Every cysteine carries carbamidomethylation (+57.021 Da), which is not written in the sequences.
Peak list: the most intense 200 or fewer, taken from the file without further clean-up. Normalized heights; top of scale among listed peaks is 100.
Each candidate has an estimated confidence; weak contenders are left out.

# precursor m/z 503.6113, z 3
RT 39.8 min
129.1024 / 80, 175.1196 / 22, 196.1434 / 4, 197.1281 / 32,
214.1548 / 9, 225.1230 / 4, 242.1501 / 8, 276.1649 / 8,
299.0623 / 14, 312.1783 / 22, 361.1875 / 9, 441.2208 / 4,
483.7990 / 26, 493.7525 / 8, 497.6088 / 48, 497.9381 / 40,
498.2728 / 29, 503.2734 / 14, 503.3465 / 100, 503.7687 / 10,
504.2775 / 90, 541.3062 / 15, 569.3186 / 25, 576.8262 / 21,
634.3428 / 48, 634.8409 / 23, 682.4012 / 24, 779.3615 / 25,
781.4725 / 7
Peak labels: parent-H2O 3+ = 497.6088, y(11) 2+ = 634.3428, y(8) 2+ = 483.7990, y(4) = 569.3186, y(5) = 682.4012, y(11) 2+ 13C = 634.8409, y(2) = 312.1783, y(1) = 175.1196, y(10) 2+ = 576.8262, y(9) 2+ = 541.3062, a(2) = 214.1548, b(2) = 242.1501, y(6) = 781.4725, b(2)-NH3 = 225.1230, y(3) = 441.2208
Likeliest peptide: QLDADGKVIKEHR
Estimated probability: 50%
Could also be: QLDADGKVLKEHR (50%)
Leucine and isoleucine cannot be told apart here.
Observed mass: 1507.812 Da

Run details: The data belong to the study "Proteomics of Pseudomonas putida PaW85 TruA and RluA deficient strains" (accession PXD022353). Source species: Pseudomonas putida KT2440. Experimental condition: strain: PaW85 (KT2440 isogenic); material: whole cells; genotype: truA deletion; medium: M9 glucose + casamino acids; time: mid-log phase. Digested with trypsin. Data acquired on LTQ Orbitrap XL.